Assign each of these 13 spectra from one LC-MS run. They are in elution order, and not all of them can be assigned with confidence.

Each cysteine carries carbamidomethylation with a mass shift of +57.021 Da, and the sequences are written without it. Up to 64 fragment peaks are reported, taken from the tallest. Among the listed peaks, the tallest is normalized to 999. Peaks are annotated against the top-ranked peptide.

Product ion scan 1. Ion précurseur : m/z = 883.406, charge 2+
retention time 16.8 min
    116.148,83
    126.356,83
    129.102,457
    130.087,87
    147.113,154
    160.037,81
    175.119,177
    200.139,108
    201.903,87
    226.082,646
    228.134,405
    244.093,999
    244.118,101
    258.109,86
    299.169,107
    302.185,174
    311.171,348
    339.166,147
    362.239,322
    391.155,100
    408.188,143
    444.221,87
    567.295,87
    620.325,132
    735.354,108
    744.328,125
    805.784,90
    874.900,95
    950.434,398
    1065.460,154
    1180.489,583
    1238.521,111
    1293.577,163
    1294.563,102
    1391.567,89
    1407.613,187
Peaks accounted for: 147.113 = y1 +K, 362.239 = y3 +SK, 620.325 = y5 +EE, 735.354 = y6 +D, 950.434 = y8 +SQ, 1065.460 = y9 +D, 1180.489 = y10 +D, 1293.577 = y11 +L, 1407.613 = y12 +N, 244.093 = b2 +EN, 129.102 = y1-H2O, 130.087 = y1-NH3, 226.082 = b2-H2O, 339.166 = b3-H2O, 200.139 = int. NL-CO, 228.134 = int. NL
Best hit: ENLNLDDSQDEESKK isolated at M+2
Confidence: 99%
PTMs: none
Theoretical neutral mass: 1762.7857 Da
Bond coverage: 10 of 14
Protein: Heat shock protein Hsp90 (HSP90, B7GEF7)
Location: 566-580

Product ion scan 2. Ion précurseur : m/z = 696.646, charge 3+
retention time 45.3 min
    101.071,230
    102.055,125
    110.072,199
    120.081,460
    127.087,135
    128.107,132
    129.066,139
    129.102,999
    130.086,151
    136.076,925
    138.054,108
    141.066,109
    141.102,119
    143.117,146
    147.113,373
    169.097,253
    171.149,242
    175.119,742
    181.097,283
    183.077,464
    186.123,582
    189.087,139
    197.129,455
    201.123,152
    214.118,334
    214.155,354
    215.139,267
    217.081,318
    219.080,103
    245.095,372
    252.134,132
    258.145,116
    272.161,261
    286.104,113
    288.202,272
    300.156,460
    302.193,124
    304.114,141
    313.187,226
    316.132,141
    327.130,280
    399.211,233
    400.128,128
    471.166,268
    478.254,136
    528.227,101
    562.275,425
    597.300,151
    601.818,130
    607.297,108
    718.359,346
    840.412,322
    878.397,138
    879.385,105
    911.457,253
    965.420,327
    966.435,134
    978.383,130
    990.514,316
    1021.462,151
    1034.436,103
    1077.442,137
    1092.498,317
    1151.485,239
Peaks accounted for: 175.119 = y1 +R, 399.211 = y3 +SH, 562.275 = y4 +Y, 718.359 = y6 +GV, 878.397 = y7 +C, 965.420 = y8 +S, 1151.485 = y10 +DA, 528.227 = b5-NH3, 1034.436 = b9-NH3, 101.071 = a1, 214.155 = a2, 286.104 = int. SDT-H2O, 304.114 = int. SDT, 102.055 = Imm-E, 110.072 = Imm-H, 136.076 = Imm-Y
Best hit: QLSDTYVEDASCGVYSHR isolated at M+1
Confidence: 90%
PTMs: only the fixed ones
Theoretical neutral mass: 2085.9062 Da
Bond coverage: 7 of 17
Protein: Uncharacterized protein (PTTT1_LOCUS43956, A0A8J9XB71)
Location: 314-331

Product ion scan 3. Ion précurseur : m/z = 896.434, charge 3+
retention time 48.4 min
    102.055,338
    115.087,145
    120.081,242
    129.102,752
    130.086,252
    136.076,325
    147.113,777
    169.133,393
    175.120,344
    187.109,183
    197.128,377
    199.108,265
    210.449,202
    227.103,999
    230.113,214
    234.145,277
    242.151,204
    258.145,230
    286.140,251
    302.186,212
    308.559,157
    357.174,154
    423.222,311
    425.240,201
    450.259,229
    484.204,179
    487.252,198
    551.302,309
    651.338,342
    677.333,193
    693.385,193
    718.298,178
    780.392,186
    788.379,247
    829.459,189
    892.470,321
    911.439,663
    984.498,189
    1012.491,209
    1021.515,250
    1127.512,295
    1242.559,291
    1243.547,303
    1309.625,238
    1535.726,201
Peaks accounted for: 147.113 = y1 +K, 450.259 = y4 +TTT, 551.302 = y5 +T, 693.385 = y7 +AA, 892.470 = y9 +AQ, 1309.625 = y13, 1535.726 = y15 +PE, 484.204 = b4, 1021.515 = b9, 129.102 = y1-H2O, 130.086 = y1-NH3, 230.113 = a2, 423.222 = int. PEPV, 425.240 = int. EPVV, 651.338 = int. PEPVVE, 102.055 = Imm-E
Best hit: QEPEPVVEIEPESNSEAQAATTTTK isolated at M+2
Confidence: 90%
PTMs: none
Theoretical neutral mass: 2684.2665 Da
Bond coverage: 9 of 24
Protein: SAP domain-containing protein (PHATRDRAFT_43037, B7FQE7)
Location: 927-951

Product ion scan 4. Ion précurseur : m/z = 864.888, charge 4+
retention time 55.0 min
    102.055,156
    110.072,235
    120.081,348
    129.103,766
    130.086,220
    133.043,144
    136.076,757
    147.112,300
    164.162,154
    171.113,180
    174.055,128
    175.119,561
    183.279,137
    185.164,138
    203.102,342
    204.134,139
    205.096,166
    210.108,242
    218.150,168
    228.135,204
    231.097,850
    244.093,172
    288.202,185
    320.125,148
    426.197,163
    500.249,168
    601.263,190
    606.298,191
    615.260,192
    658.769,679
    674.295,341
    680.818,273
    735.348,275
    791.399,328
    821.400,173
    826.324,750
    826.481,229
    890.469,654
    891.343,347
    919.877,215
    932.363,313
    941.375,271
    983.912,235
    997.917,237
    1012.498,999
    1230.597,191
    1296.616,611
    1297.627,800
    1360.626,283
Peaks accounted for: 175.119 = y1 +R, 288.202 = y2 +I, 606.298 = y5 +NGM[+15.9949], 735.348 = y6 +E, 1360.626 = y11, 680.818 = y11^2, 500.249 = b4, 601.263 = b10^2, 658.769 = b11^2 +D, 826.324 = b14^2 +GYD, 941.375 = b16^2 +ET, 997.917 = b17^2 +L, 932.363 = b16-H2O^2, 102.055 = Imm-E, 110.072 = Imm-H, 136.076 = Imm-Y
Best hit: IRDDDRGEEDDGYDETLVPIDYHENGM[+15.9949]IR isolated at M+3
Confidence: 90%
PTMs: oxidation on M27
Theoretical neutral mass: 3452.5063 Da
Bond coverage: 11 of 28
Protein: Metacaspase III c (MCA-IIIc, B7G6D3)
Location: 211-239

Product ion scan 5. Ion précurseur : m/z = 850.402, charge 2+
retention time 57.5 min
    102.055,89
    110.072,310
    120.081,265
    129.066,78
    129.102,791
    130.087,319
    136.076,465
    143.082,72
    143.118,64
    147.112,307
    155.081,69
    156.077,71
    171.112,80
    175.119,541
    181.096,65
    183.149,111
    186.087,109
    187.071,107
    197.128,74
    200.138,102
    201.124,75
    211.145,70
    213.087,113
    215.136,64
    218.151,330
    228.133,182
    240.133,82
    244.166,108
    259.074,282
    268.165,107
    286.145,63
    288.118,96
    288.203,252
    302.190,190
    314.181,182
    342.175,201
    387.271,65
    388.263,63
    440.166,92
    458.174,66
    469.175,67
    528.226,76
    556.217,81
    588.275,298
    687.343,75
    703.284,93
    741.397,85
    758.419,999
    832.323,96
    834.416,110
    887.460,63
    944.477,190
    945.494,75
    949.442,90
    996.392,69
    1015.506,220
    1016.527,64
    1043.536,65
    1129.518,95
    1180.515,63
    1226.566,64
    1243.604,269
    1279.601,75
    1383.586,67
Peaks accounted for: 147.112 = y1 +K, 218.151 = y2 +A, 187.071 = b2 +GE, 288.118 = b3 +T, 556.217 = b5 +MH, 703.284 = b6 +F, 832.323 = b7 +E, 129.102 = y1-H2O, 130.087 = y1-NH3, 200.138 = y2-H2O, 201.124 = y2-NH3, 528.226 = a5, 102.055 = Imm-E, 110.072 = Imm-H, 120.081 = Imm-F, 136.076 = Imm-Y
Best hit: GETMHFEYISDAVAK isolated at M+2
Confidence: 99%
PTMs: none
Theoretical neutral mass: 1696.7767 Da
Bond coverage: 7 of 14
Protein: 6,7-dimethyl-8-ribityllumazine synthase (PTTT1_LOCUS55569, A0A8J9U111)
Location: 80-94

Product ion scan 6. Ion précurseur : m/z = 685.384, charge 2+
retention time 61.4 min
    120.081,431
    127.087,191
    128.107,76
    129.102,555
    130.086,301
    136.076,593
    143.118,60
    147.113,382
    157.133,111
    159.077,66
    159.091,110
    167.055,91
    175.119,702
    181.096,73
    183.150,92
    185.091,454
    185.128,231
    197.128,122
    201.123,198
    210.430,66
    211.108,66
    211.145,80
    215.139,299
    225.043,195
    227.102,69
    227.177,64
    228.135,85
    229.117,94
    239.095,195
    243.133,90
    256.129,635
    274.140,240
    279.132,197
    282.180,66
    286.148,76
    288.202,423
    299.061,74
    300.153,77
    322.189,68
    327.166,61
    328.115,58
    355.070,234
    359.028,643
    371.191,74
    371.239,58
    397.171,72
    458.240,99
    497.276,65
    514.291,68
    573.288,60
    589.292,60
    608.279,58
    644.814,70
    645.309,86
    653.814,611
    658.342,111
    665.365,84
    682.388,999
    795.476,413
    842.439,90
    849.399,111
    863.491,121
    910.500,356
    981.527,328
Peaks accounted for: 175.119 = y1 +R, 288.202 = y2 +I, 682.388 = y6, 795.476 = y7 +I, 910.500 = y8 +D, 981.527 = y9 +A, 274.140 = b3 +TTA, 573.288 = b6 +IAD, 497.276 = y4-NH3, 665.365 = y6-NH3, 185.091 = b2-H2O, 256.129 = b3-H2O, 282.180 = int. IPA, 300.153 = int. IAD, 371.191 = int. AIAD
Best hit: TTAIADIPAPEIR isolated at M+2
Confidence: 99%
PTMs: none
Theoretical neutral mass: 1366.7456 Da
Bond coverage: 7 of 12
Protein: pyruvate carboxylase (PYC2, B7GA98)
Location: 598-610

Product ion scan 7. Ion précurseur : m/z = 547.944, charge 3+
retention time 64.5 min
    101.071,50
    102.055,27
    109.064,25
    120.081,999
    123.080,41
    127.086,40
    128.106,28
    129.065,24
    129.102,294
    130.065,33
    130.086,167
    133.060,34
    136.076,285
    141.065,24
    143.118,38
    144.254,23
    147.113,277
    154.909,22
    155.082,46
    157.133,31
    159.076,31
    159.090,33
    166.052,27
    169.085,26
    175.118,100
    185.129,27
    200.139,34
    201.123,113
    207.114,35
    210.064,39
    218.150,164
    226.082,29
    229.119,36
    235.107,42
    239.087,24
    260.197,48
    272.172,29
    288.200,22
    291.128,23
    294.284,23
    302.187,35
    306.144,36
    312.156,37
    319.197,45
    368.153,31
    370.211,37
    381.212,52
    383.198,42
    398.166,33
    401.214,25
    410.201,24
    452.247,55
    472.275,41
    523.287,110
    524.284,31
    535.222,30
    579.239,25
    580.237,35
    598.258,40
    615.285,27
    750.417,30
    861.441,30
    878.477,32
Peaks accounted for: 147.113 = y1 +K, 218.150 = y2 +A, 381.212 = y3 +Y, 452.247 = y4 +A, 523.287 = y5 +A, 750.417 = y7 +NL, 878.477 = y8 +Q, 615.285 = b6, 129.102 = y1-H2O, 130.086 = y1-NH3, 200.139 = y2-H2O, 201.123 = y2-NH3, 861.441 = y8-NH3, 368.153 = b4-H2O, 598.258 = b6-NH3, 101.071 = a1, 157.133 = int. LA-CO, 185.129 = int. LA, 207.114 = int. AY-CO, 235.107 = int. AY, 306.144 = int. AAY, 370.211 = int. NLAA, 120.081 = Imm-F, 136.076 = Imm-Y
Best hit: QAADQTFQNLAAYAK isolated at M+2
Confidence: 99%
PTMs: none
Theoretical neutral mass: 1638.8002 Da
Bond coverage: 8 of 14
Protein: phosphoenolpyruvate carboxylase (ptpepc2, F1SXA2)
Location: 139-153

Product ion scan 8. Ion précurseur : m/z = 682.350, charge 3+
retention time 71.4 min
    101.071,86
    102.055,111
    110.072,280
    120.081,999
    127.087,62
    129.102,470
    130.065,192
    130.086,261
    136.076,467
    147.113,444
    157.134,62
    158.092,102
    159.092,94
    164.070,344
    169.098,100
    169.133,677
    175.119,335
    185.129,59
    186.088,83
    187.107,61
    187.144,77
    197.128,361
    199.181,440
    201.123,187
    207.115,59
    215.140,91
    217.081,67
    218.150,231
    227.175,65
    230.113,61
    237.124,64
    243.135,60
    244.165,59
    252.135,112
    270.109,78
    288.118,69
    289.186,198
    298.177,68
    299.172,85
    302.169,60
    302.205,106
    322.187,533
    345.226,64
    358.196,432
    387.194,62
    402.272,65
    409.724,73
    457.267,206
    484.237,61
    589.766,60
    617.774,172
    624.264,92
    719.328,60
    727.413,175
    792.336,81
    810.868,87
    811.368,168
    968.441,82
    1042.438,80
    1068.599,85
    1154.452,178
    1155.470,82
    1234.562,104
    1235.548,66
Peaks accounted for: 147.113 = y1 +K, 218.150 = y2 +A, 289.186 = y3 +A, 402.272 = y4 +I, 968.441 = y8, 1234.562 = y10 +HE, 617.774 = y10^2, 810.868 = y14^2, 227.175 = b2 +LL, 129.102 = y1-H2O, 130.086 = y1-NH3, 201.123 = y2-NH3, 199.181 = a2, 270.109 = int. TDA-H2O, 288.118 = int. TDA, 298.177 = int. PVT, 484.237 = int. PVTDA, 102.055 = Imm-E, 110.072 = Imm-H, 136.076 = Imm-Y, 811.368 = y14^2 13C
Best hit: LLPVTDAVHEYCNEIAAK isolated at M+2
Confidence: 90%
PTMs: only the fixed ones
Theoretical neutral mass: 2042.0143 Da
Bond coverage: 8 of 17
Protein: threonine--tRNA ligase (PHATR_33493, B5Y5F7)
Location: 574-591

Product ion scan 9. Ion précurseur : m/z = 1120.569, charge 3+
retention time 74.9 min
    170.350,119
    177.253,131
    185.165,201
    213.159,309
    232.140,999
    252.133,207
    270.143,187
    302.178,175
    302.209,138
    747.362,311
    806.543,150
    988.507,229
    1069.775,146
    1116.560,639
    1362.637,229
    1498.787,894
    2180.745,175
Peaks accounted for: 232.140 = y2 +GR, 747.362 = y7, 988.507 = y9 +LQ, 1116.560 = y11 +GA, 1498.787 = y15, 213.159 = b2 +IV, 185.165 = a2, 252.133 = int. TPA-H2O, 270.143 = int. TPA
Best hit: IVVTASGVHDPESPGGAQGTPATLGALQGLETDGR isolated at M+1
Confidence: 60%

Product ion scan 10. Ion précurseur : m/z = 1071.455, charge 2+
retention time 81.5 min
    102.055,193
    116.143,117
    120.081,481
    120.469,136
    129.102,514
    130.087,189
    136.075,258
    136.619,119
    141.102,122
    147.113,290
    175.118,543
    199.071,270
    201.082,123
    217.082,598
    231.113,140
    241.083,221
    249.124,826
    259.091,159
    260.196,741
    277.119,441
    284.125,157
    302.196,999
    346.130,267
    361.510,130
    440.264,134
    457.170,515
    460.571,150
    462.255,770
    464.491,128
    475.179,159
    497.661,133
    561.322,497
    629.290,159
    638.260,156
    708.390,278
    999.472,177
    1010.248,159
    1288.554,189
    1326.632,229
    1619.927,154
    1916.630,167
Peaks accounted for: 147.113 = y1 +K, 260.196 = y2 +I, 462.255 = y4 +SD, 561.322 = y5 +V, 708.390 = y6 +F, 277.119 = b2 +EF, 129.102 = y1-H2O, 130.087 = y1-NH3, 475.179 = b4-H2O, 102.055 = a1, 249.124 = a2, 120.081 = Imm-F
Best hit: EFSEEEGSM[+15.9949]DFEFVSDIK isolated at M+1
Confidence: 90%
PTMs: oxidation on M9
Theoretical neutral mass: 2139.8830 Da
Bond coverage: 6 of 17
Protein: Elongation factor G, mitochondrial (PHATRDRAFT_11189, B7FVU7)
Location: 545-562

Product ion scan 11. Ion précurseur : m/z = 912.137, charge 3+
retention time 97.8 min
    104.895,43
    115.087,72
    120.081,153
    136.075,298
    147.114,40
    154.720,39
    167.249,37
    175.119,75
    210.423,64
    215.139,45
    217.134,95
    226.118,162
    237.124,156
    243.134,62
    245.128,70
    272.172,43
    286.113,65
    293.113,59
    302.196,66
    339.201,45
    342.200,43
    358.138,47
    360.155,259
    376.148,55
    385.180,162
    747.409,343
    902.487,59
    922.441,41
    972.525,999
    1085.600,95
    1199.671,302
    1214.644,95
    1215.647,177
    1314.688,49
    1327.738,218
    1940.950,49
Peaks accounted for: 175.119 = y1 +R, 747.409 = y6, 972.525 = y8 +PQ, 1085.600 = y9 +L, 1214.644 = y10 +E, 1327.738 = y11 +I, 376.148 = b3-H2O, 215.139 = int. IE-CO, 226.118 = int. PQ, 243.134 = int. IE, 286.113 = int. GNN, 293.113 = int. YE, 339.201 = int. LPQ, 342.200 = int. VIE, 385.180 = int. VGNN, 136.075 = Imm-Y, 1215.647 = y10 13C
Best hit: ETYESAQLVGNNVIELPQPLQYAR isolated at M+2
Confidence: 85%
PTMs: none
Theoretical neutral mass: 2731.3817 Da
Bond coverage: 6 of 23
Protein: Plastid lipid-associated protein/fibrillin conserved domain-containing protein (PTTT1_LOCUS11711, A0A8J9S553)
Location: 236-259

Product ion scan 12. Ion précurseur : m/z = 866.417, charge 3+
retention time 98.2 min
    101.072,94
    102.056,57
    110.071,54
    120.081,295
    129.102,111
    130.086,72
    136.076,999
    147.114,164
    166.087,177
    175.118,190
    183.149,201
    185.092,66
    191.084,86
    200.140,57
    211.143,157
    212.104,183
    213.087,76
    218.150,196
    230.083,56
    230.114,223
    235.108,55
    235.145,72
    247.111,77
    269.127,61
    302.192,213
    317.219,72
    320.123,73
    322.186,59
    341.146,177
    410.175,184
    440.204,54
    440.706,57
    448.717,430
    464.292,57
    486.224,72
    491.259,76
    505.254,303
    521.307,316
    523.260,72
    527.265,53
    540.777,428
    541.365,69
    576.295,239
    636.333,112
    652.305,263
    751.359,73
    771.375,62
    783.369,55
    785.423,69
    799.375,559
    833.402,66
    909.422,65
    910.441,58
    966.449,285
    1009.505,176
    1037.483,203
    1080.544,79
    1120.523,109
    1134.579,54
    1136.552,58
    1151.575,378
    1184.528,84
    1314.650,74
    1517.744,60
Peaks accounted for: 147.114 = y1 +K, 218.150 = y2 +A, 317.219 = y3 +V, 464.292 = y4 +F, 521.307 = y5 +G, 636.333 = y6 +N[+0.9840], 751.359 = y7 +D, 909.422 = y9 +SA, 966.449 = y10 +G, 1037.483 = y11 +A, 1184.528 = y12 +M[+15.9949], 410.175 = b4, 523.260 = b5 +L, 652.305 = b6 +E, 799.375 = b7 +F, 448.717 = b8^2 +P, 1009.505 = b9 +L, 505.254 = b9^2, 1080.544 = b10 +A, 540.777 = b10^2, 1151.575 = b11 +A, 576.295 = b11^2, 1314.650 = b12 +Y, 129.102 = y1-H2O, 130.086 = y1-NH3, 200.140 = y2-H2O, 1120.523 = y12-CH4SO, 440.204 = b8-NH3^2, 771.375 = a7, 183.149 = int. PL-CO, 211.143 = int. PL, 235.108 = int. AY, 247.111 = int. VM[+15.9949], 320.123 = int. N[+0.9840]GF, 102.056 = Imm-E, 110.071 = Imm-H, 120.081 = Imm-F, 136.076 = Imm-Y, 440.706 = b8-NH3^2 13C
Best hit: NTGHLEFPLAAYVM[+15.9949]AGSADN[+0.9840]GFVAK
Confidence: 99%
PTMs: oxidation on M14 and deamidation on N20
Theoretical neutral mass: 2596.2268 Da
Bond coverage: 20 of 24
Protein: Uncharacterized protein (PTTT1_LOCUS37588, A0A8J9X4X0)
Location: 116-140

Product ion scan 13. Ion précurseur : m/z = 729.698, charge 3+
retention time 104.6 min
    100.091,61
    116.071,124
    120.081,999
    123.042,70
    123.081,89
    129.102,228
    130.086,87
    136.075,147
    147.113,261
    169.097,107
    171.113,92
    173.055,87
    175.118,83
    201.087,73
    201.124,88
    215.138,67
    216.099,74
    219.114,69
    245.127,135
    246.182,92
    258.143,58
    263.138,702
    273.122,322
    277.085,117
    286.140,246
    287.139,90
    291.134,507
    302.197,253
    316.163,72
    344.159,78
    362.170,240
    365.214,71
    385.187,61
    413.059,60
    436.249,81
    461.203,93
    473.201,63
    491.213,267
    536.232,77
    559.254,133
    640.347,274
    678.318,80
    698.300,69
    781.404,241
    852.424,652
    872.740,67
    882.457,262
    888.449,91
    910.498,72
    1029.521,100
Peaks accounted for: 147.113 = y1 +K, 246.182 = y2 +V, 781.404 = y7, 882.457 = y8 +T, 1029.521 = y9 +F, 173.055 = b2 +DG, 286.140 = b3 +L, 129.102 = y1-H2O, 130.086 = y1-NH3, 258.143 = a3, 461.203 = int. ELAM[+15.9949], 120.081 = Imm-F, 136.075 = Imm-Y
Best hit: DGLELAM[+15.9949]EPAIFTGSDYLVK isolated at M+2
Confidence: 90%
PTMs: oxidation on M7
Theoretical neutral mass: 2184.0660 Da
Bond coverage: 7 of 19
Protein: mitochondrial processing peptidase (PHATRDRAFT_20787, B7G150)
Location: 252-271

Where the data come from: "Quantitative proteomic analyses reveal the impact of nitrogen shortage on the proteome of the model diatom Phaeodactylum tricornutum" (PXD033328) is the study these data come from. The origin of the sample is Phaeodactylum tricornutum. Sample details: strain: Pt1 CCMP2561; material: cells; time: 7 days. Digested with trypsin. Acquired on Q Exactive HF with HCD.